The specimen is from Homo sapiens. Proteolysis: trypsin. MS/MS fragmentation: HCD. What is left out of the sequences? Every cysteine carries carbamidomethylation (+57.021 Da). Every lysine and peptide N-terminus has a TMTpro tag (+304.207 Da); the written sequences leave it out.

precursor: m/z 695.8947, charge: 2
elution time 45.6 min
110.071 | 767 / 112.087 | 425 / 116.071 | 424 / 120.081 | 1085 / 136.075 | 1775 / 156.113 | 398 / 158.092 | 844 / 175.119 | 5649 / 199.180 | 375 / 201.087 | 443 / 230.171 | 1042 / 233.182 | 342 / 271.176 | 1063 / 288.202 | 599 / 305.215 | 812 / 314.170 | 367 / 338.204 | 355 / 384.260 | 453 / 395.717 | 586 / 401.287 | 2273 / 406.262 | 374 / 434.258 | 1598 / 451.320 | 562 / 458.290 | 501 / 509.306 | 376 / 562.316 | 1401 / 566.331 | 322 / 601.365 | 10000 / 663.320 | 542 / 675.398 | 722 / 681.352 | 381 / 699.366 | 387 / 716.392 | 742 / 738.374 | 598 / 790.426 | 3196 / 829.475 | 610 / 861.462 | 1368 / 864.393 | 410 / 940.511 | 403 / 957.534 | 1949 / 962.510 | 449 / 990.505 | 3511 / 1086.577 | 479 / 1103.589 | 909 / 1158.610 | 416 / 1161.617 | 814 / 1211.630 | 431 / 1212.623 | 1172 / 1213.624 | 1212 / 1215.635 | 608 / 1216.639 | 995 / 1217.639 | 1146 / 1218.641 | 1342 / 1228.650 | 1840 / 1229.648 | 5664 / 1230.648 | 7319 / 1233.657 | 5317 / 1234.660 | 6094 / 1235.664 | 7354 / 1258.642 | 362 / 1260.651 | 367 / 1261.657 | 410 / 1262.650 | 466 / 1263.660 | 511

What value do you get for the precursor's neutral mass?
(m/z − 1.00728) × 2 = 1389.775 Da.

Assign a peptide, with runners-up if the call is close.
EQLDAELLR (99%)

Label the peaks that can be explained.
601.365 -> y5+, 175.119 -> y1+, 990.505 -> b6+, 790.426 -> b4+, 401.287 -> y3+, 957.534 -> y8+, 434.258 -> b1+, 562.316 -> b2+, 861.462 -> b5+, 271.176 -> y2-NH3+, 1103.589 -> b7+, 158.092 -> y1-NH3+, 305.215 -> intact tag, 716.392 -> y6+, 675.398 -> b3+, 829.475 -> y7+, 288.202 -> y2+, 384.260 -> y3-NH3+, 962.510 -> a6+, 201.087 -> int AE, 112.087 -> imm. R-NH3, 940.511 -> y8-NH3+, 699.366 -> y6-NH3+, 406.262 -> a1+, 314.170 -> int AEL

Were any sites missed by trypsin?
Missed cleavages: none.

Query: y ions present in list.
y1, y2, y3, y5, y6, y7 and y8.

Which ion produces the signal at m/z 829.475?
The peak at m/z 829.475 belongs to y7+, i.e. the last 7 residues (LDAELLR), charge 1+.

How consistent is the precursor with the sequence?
With a calculated m/z of 695.8967, the error comes to -2.9 ppm.